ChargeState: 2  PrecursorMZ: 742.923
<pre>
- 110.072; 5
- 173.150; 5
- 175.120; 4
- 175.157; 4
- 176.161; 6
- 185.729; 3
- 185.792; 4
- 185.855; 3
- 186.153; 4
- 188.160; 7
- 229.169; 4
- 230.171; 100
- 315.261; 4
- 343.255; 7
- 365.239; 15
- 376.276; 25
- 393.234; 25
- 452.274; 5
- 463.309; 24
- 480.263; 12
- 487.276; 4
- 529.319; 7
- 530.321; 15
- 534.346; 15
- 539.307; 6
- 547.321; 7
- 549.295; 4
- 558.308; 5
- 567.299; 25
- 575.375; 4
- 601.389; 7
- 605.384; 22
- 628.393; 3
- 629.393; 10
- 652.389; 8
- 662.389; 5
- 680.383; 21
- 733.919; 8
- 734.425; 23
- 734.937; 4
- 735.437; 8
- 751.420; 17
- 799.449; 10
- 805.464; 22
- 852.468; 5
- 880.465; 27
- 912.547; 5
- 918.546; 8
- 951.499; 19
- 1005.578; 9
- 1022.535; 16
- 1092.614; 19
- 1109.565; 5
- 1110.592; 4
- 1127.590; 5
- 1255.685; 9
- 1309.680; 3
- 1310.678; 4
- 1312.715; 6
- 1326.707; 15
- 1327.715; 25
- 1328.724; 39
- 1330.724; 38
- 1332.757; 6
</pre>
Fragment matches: 376.276 [y1], 463.309 [y2], 534.346 [y3], 605.384 [y4], 734.425 [y5], 805.464 [y6], 918.546 [y7], 1005.578 [y8], 1092.614 [y9], 393.234 [b1], 480.263 [b2], 567.299 [b3], 680.383 [b4], 751.420 [b5], 880.465 [b6], 951.499 [b7], 1022.535 [b8], 1109.565 [b9], 365.239 [a1], 452.274 [a2], 539.307 [a3], 652.389 [a4], 852.468 [a6], 733.919 [precursor-H2O++], 230.171 [tag ion]
Proposed sequence: [+229.1629]-YSSLAEAASK[+229.1629] [99%]
Modifications: a TMT 6/10/11-plex tag on the N-terminus and a TMT 6/10/11-plex tag on K10; Formula: C60[13C]8H111N13[15N]2O21; Theoretical neutral mass: 1483.8288 Da; Intensity explained: 60%; Cleavages seen: 9 of 9; Species: Homo sapiens; Neutral mass: 1483.831 Da; Order not fixed by the main ion series: none

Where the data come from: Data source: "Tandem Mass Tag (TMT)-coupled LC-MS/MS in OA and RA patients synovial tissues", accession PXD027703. Species sampled: Homo sapiens. The sample: run type: fraction series; material: synovial tissue; mixed groups: rheumatoid arthritis pools and osteoarthritis pools; extract: high pH reversed-phase peptide fraction. The enzyme used for digestion was trypsin. Acquired on Q Exactive with HCD.